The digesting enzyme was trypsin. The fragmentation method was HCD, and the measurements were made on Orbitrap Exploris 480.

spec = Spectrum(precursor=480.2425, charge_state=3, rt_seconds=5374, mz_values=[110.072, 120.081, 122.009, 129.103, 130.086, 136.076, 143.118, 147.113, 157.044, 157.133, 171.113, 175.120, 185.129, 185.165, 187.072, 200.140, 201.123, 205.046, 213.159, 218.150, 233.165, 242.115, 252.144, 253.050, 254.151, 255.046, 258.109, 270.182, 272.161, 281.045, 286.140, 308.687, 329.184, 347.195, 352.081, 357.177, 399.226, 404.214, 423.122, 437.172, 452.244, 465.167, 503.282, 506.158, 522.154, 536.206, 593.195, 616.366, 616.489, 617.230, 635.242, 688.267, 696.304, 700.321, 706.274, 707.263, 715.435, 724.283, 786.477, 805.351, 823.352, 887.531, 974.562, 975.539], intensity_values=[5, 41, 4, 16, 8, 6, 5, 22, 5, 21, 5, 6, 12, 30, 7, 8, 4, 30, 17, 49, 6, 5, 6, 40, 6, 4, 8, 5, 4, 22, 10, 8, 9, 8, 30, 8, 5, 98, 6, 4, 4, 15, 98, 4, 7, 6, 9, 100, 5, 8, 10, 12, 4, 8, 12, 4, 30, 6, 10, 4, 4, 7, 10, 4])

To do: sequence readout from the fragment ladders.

Precursor at m/z 480.2425 and 3+, hence neutral mass 1437.706 Da.

Here is the y series, read from the C-terminus and starting from water plus a proton (19.018):
y1 147.113: +128.095 = K
y2 218.150: +71.037 = A
y3 347.195: +129.045 = E
y4 404.214: +57.019 = G
y5 503.282: +99.068 = V
y6 616.366: +113.084 = L/I
y7 715.435: +99.069 = V
y8 786.477: +71.042 = A
y10 974.562: +188.085 = a gap, perhaps S + T
Mass difference, last y ion to MH+: 464.15 = residues left unassigned

b series, reading in from the N-terminus, initial value a proton (1.007):
b2 281.045: +280.038 = a gap, perhaps C(+45.99) + M
b3 352.081: +71.036 = A
b4 465.167: +113.086 = L/I
b ion 724.283: +259.116 = a gap, perhaps K + M, or M + Q
b ion 823.352: +99.069 = V

That gives <280.038>AL<188.085>AVLVGEAK; these steps do not settle the rest. I and L are not distinguished.

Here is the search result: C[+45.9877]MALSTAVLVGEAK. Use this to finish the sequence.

C[+45.9877]M accounts for the 280.038 gap (calc. 280.037).
ST accounts for the 188.085 gap (calc. 188.080).
The peptide's calculated mass is 1437.703 Da.

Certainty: almost certain, 99%
Annotated peaks: y1 = 147.11, y2 = 218.15, y3 = 347.20, y4 = 404.21, y5 = 503.28, y5++ = 252.14, y6 = 616.37, y6++ = 308.69, y7 = 715.44, y8 = 786.48, y10 = 974.56, b2 = 281.05, b3 = 352.08, b4 = 465.17, b7 = 724.28, b8 = 823.35, y1-H2O = 129.10, y1-NH3 = 130.09, y2-H2O = 200.14, y2-NH3 = 201.12, y3-H2O = 329.18, b6-H2O = 635.24, b7-H2O = 706.27, a1 = 122.01, a2 = 253.05, a4 = 437.17, int. AV-CO = 143.12, int. AL-CO = 157.13, int. AV = 171.11, int. AL = 185.13, int. VL-CO = 185.17, int. GE = 187.07, int. VL = 213.16, int. ALS-H2O = 254.15, int. GEA = 258.11, int. LVG = 270.18, int. ALS = 272.16, int. VGE = 286.14, int. VGEA = 357.18, int. LVGE = 399.23